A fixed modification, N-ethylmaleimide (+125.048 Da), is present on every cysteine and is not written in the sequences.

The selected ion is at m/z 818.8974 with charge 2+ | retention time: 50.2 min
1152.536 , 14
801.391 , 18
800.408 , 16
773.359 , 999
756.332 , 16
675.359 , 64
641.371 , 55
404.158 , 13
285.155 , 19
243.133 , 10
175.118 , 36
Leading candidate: ELLEDGEGSLTSTTGK, 0.60
Interpreted peaks: b2 (243.13); y12 (1152.54)

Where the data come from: Species listed for the study: Yarrowia lipolytica and Rhodotorula toruloides. Sample conditions: strain: IFO0880; material: cells; method: label-free data-dependent acquisition, Orbitrap Fusion Lumos. The protease used was trypsin. The spectra were recorded with HCD fragmentation.